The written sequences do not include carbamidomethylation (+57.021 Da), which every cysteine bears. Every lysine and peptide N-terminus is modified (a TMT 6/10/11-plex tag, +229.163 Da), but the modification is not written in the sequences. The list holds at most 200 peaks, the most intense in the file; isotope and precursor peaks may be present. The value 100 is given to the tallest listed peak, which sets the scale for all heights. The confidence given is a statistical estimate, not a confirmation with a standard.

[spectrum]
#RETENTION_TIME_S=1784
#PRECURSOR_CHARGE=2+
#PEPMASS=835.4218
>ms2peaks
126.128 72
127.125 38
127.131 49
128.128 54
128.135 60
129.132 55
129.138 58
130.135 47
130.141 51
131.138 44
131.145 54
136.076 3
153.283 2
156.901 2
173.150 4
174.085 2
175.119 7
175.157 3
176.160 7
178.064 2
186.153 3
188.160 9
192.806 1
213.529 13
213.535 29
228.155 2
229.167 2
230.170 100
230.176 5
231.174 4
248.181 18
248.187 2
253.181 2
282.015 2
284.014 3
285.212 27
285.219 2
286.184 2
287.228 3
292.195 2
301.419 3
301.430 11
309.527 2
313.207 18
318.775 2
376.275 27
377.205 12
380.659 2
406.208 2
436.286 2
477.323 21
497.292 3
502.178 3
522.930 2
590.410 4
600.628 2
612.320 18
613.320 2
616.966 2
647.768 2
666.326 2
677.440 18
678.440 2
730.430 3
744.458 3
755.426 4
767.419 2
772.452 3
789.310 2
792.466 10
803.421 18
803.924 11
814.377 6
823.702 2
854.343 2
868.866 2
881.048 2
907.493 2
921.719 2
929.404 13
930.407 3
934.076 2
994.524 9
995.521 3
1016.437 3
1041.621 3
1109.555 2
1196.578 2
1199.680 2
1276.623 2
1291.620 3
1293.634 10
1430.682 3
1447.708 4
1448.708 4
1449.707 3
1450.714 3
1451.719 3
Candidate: M(ox)PSDSDDSLTK - firm
Mods: oxidation on M1
Monoisotopic mass: 1668.8282 Da
Precursor error: +0.5 ppm
Cleavages seen: 10 of 10
Observed mass: 1668.829 Da
Order taken from the database: none
Fragment ions:
  230.170 tag ion
  126.128 tag reporter
  128.135 tag reporter
  129.138 tag reporter
  129.132 tag reporter
  128.128 tag reporter
  131.145 tag reporter
  130.141 tag reporter
  127.131 tag reporter
  130.135 tag reporter
  131.138 tag reporter
  127.125 tag reporter
  376.275 y1
  477.323 y2
  677.440 y4
  612.320 b4-CH4SO
  803.421 p-CH4SO(2+)
  929.404 b7-CH4SO
  377.205 b1
  803.924 p-CH4SO(2+) 13C
  792.466 y5
  1293.634 y10
  994.524 y7
  814.377 b6-CH4SO
  590.410 y3
  231.174 tag ion 13C
  1016.437 b8-CH4SO
  502.178 int. PSDSD
  930.407 b7-CH4SO 13C
  497.292 b3-CH4SO
  995.521 y7 13C
  1196.578 y9
  907.493 y6
  1109.555 y8
  613.320 b4-CH4SO 13C
  678.440 y4 13C

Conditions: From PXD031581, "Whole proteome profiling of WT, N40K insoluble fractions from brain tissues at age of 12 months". Source species: Mus musculus. Conditions of this sample: run type: fraction series; material: hippocampus; time: 12 months of age; extract: RIPA-insoluble fraction (8 M urea, 2% SDS); tmt mix: wild type and N40K transgenic; fraction: 33. Digestion was done with trypsin. Note that the data were acquired on Q Exactive HF with HCD fragmentation.